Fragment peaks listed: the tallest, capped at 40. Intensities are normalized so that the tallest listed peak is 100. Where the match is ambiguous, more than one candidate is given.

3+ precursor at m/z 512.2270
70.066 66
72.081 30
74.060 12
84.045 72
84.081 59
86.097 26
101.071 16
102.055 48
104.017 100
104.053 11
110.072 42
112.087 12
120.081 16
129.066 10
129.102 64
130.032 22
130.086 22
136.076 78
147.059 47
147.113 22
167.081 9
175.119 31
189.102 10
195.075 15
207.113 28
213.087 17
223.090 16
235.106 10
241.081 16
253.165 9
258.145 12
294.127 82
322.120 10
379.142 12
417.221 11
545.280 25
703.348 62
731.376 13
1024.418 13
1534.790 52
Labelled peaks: y1 (147.113), y1++ (74.060), y1-H2O (129.102), y1-NH3 (130.086), y2-NH3 (258.145), b2-H2O (241.081), a1 (102.055), Imm-E-H2O (84.045), Imm-K-NH3 (84.081), Imm-Q (101.071)
Putative peptide: EEEDGQWKEEQK
Confidence in the match: low
Next best: n/a
Precursor neutral mass: 1533.659 Da
Probably co-isolated: C(+71.04)FGTGAAGNR (2+), giving y1 (175.119), b2 (322.120), b3 (379.142), y4 (417.221), y6 (545.280), y8 (703.348)

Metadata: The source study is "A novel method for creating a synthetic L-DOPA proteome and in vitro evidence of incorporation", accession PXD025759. The material is from Homo sapiens. Sample conditions: strain: SH-SY5Y; material: cell lysate tryptic digest (pooled, untreated cells); treatment: none (unconverted control digest); dose: none. Digest: trypsin. Spectra were acquired on Q Exactive.